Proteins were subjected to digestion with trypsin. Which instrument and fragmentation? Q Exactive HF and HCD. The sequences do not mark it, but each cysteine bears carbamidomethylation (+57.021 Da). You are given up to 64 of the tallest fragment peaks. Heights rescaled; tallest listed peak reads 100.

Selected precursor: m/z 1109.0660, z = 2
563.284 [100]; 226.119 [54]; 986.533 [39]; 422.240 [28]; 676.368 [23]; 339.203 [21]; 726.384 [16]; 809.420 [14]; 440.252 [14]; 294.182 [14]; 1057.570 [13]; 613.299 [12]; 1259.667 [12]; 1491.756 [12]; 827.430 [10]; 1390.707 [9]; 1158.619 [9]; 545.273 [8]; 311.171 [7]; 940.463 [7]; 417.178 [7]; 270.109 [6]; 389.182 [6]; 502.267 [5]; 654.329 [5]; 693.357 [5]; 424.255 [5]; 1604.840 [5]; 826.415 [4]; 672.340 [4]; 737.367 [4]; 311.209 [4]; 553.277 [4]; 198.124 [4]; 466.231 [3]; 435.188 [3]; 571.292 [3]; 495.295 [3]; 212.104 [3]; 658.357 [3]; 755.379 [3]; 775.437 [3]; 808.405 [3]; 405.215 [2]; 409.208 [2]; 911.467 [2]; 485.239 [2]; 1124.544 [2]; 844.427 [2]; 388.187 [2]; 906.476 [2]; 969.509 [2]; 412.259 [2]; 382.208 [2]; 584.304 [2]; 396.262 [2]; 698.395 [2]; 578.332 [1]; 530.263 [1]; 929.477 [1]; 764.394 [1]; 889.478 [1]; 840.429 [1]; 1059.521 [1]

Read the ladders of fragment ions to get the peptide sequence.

The neutral mass is 2216.117 Da for the 2+ precursor at m/z 1109.0660.

y-ion series, C-terminus onward, starting at 19.018 (water plus a proton):
y2 294.182: +275.164 = a gap (could be F + K, in either order)
y3 409.208: +115.026 = D
y4 466.231: +57.023 = G
y5 563.284: +97.053 = P
y6 676.368: +113.084 = L/I
y7 775.437: +99.069 = V
y8 889.478: +114.041 = N
y9 986.533: +97.055 = P
y10 1057.570: +71.037 = A
y11 1158.619: +101.049 = T
y12 1259.667: +101.048 = T
y13 1390.707: +131.040 = M
y14 1491.756: +101.049 = T
y15 1604.840: +113.084 = L/I
From the last y ion up to MH+: 612.28 = a gap, not read here

b ladder, read from the N-terminal end, beginning with a proton (1.007):
b? 388.187: +387.180 = a gap, not read here
b? 485.239: +97.052 = P
b? 613.299: +128.060 = Q
b? 726.384: +113.085 = L/I
b? 827.430: +101.046 = T
b? 1059.521: +232.091 = a gap (could be M + T, in either order)

From these steps alone: {387.180}PQLTMTTAPNVLPGD{275.164}. L is written for L/I.

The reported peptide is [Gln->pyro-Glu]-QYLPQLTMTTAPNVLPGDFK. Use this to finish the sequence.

387.180 = [Gln->pyro-Glu]-QYL (calculated 387.179)
275.164 = FK (calculated 275.163)
Total: 2216.119 Da calculated, 2216.117 Da from the precursor.

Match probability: 99%
Matched peaks:
- 198.124: int. PQ-CO
- 212.104: int. PN
- 226.119: int. PQ
- 270.109: int. PGD
- 294.182: y2
- 311.171: int. PNV
- 339.203: int. LPQ
- 382.208: int. APNV
- 388.187: b3
- 409.208: y3
- 417.178: int. PGDF
- 424.255: int. PNVL
- 435.188: int. TMTT
- 440.252: int. PQLT
- 466.231: y4
- 485.239: b4
- 502.267: int. YLPQ
- 545.273: y5-H2O
- 563.284: y5
- 571.292: int. PQLTM
- 578.332: int. PNVLPG
- 613.299: b5
- 658.357: y6-H2O
- 672.340: int. PQLTMT
- 676.368: y6
- 726.384: b6
- 775.437: y7
- 809.420: b7-H2O
- 827.430: b7
- 889.478: y8
- 906.476: y17-H2O++
- 940.463: b8-H2O
- 969.509: y9-NH3
- 986.533: y9
- 1057.570: y10
- 1059.521: b9
- 1158.619: y11
- 1259.667: y12
- 1390.707: y13
- 1491.756: y14
- 1604.840: y15